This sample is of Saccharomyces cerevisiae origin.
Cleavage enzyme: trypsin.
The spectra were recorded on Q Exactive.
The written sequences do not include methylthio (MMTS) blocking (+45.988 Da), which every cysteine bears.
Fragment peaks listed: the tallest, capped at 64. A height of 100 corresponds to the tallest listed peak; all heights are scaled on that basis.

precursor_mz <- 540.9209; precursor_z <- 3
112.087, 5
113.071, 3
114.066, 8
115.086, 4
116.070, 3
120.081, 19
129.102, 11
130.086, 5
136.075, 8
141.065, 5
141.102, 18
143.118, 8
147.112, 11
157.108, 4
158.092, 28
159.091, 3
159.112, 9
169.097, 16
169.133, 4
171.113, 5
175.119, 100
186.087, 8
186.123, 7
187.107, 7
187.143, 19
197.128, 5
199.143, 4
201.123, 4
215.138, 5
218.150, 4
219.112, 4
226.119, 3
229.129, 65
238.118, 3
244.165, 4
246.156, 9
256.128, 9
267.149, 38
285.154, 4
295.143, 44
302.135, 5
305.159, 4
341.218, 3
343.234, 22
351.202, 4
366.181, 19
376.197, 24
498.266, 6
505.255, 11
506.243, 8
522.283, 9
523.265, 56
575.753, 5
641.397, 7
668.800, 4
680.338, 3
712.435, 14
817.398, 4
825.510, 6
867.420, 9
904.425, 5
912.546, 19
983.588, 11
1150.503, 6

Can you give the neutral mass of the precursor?
It is 1619.741 Da, since (m/z − 1.00728) × 3 gives that value.

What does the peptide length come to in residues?
The peptide has 14 residues.

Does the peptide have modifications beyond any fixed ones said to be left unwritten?
No.

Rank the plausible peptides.
* NAVSVDMSHFEWAK - 99%

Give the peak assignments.
120.081: imm F, 129.102: y1-H2O, 130.086: y1-NH3, 147.112: y1, 158.092: a2, 159.091: imm W, 186.087: b2, 201.123: y2-NH3, 218.150: y2, 285.154: b3, 575.753: y9++, 668.800: y11++, 680.338: y5, 817.398: y6, 904.425: y7, 1150.503: y9

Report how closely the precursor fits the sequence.
The calculated m/z comes out at 540.9207, for an error of +0.4 ppm.

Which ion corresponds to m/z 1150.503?
m/z 1150.503 represents y9, namely the last 9 residues (DMSHFEWAK), charge 1+.

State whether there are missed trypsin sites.
Zero missed sites.

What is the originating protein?
Mitochondrial inner membrane i-AAA protease supercomplex subunit YME1 (YME1, P32795), residues 502 to 515.